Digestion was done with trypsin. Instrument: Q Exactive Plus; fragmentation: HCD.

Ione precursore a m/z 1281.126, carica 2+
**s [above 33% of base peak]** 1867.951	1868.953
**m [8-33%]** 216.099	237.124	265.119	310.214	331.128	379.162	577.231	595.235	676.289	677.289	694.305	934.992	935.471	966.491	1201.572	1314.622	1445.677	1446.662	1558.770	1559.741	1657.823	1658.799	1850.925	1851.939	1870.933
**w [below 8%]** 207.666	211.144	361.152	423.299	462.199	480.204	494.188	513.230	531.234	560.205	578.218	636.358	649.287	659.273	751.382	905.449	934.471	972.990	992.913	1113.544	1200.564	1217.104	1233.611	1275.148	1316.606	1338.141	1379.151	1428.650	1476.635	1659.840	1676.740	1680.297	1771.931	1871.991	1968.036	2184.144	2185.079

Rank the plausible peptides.
TYNTDVPLVLMNSFNTDEDTK[Label:13C(6)15N(2)]K[Label:13C(6)15N(2)]
Match probability: 99%
Other possibilities: -

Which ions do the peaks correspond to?
1867.951 -> y16 | 595.235 -> b5 | 1558.770 -> y13 | 1445.677 -> y12 | 216.099 -> internal NT | 1314.622 -> y11 | 677.289 -> b6-NH3 | 237.124 -> a2 | 331.128 -> internal NTD | 265.119 -> b2 | 379.162 -> b3 | 1851.939 -> y16-NH3 iso1 | 694.305 -> b6 | 676.289 -> b6-H2O | 310.214 -> internal VPL | 577.231 -> b5-H2O | 1850.925 -> y16-NH3 | 1657.823 -> y14 | 636.358 -> y5 | 578.218 -> b5-NH3 | 211.144 -> internal PL | 934.471 -> y16²⁺ | 751.382 -> y6 | 1428.650 -> y12-NH3 | 494.188 -> internal YNTD | 1113.544 -> y9 | 361.152 -> b3-H2O | 462.199 -> b4-H2O | 1200.564 -> y10 | 480.204 -> b4 | 649.287 -> y11-NH3²⁺ | 423.299 -> internal PLVL

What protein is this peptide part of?
UTP--glucose-1-phosphate uridylyltransferase (UGP2, Q16851), residues 152 to 173.

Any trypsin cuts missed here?
Missed sites: 0.

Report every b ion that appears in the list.
b2, b3, b4, b5 and b6.